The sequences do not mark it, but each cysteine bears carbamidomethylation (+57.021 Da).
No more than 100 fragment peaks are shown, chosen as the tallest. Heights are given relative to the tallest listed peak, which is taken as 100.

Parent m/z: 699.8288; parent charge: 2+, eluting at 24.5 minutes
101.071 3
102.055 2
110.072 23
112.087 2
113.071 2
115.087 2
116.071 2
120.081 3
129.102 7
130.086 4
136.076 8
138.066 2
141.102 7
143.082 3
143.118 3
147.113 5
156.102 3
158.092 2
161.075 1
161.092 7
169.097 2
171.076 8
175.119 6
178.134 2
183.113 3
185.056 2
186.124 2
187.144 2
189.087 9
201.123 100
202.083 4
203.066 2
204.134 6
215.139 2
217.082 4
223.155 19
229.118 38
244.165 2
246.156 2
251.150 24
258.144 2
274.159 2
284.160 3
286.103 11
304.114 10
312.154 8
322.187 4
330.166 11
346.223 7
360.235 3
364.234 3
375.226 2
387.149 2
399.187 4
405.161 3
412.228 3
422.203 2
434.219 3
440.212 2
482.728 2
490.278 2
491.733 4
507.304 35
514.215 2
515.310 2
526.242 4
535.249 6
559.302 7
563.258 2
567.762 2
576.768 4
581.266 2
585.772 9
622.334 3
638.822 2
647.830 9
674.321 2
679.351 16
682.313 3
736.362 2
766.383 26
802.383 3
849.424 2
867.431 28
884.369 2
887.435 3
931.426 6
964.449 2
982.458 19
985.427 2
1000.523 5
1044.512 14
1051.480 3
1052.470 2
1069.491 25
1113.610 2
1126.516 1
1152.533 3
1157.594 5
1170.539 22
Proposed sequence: unidentified
Precursor neutral mass: 1397.643 Da

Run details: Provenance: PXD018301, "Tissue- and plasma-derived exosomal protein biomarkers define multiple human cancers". The study's record names Homo sapiens and Mus musculus. The sample: strain: 4T1 (breast cancer cell line); material: exosomes from cell culture supernatant; extract: sequential ultracentrifugation, tryptic digest. enzyme=trypsin. Fragmentation was done with HCD.